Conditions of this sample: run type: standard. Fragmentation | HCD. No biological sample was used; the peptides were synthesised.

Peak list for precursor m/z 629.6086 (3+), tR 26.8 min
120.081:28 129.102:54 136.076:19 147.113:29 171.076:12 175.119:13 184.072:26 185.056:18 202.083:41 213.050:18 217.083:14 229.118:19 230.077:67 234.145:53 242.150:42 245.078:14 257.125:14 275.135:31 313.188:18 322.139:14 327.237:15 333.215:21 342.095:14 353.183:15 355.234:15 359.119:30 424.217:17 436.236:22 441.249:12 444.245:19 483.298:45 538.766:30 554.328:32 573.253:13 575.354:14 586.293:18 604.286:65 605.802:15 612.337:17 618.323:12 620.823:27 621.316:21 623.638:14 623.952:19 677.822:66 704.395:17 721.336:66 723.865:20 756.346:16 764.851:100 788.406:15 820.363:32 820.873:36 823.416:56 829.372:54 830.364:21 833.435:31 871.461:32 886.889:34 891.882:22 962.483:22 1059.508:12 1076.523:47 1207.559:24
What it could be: {"NDESSFMNEEENKVSK": "99%"}
Mods: none
Formula: C76H119N21O33S
Calculated monoisotopic mass: 1885.8000 Da
Mass error: +2.1 ppm
Backbone bonds with an ion: 14 of 15
Order not fixed by the main ion series: N12-K13
Peak labels:
120.081 28 imm(F)
129.102 54 y1-H2O+
136.076 19 unassigned
147.113 29 y1+
171.076 12 unassigned
175.119 13 unassigned
184.072 26 unassigned
185.056 18 unassigned
202.083 41 a2+
213.050 18 b2-NH3+
217.083 14 internal ES
229.118 19 unassigned
230.077 67 b2+
234.145 53 y2+
242.150 42 unassigned
245.078 14 internal DE
257.125 14 unassigned
275.135 31 unassigned
313.188 18 unassigned
322.139 14 internal SSF
327.237 15 unassigned
333.215 21 y3+
342.095 14 b3-NH3+
353.183 15 unassigned
355.234 15 unassigned
359.119 30 b3+
424.217 17 unassigned
436.236 22 unassigned
441.249 12 unassigned
444.245 19 unassigned
483.298 45 unassigned
538.766 30 y9++
554.328 32 unassigned
573.253 13 unassigned
575.354 14 y5+
586.293 18 unassigned
604.286 65 y10++
605.802 15 unassigned
612.337 17 unassigned
618.323 12 unassigned
620.823 27 unassigned
621.316 21 unassigned
623.638 14 unassigned
623.952 19 unassigned
677.822 66 y11++
704.395 17 y6+
721.336 66 y12++
723.865 20 unassigned
756.346 16 y13-NH3++
764.851 100 y13++
788.406 15 unassigned
820.363 32 y14-H2O++
820.873 36 unassigned
823.416 56 unassigned
829.372 54 y14++
830.364 21 unassigned
833.435 31 y7+
871.461 32 unassigned
886.889 34 y15++
891.882 22 unassigned
962.483 22 y8+
1059.508 12 y9-NH3+
1076.523 47 y9+
1207.559 24 y10+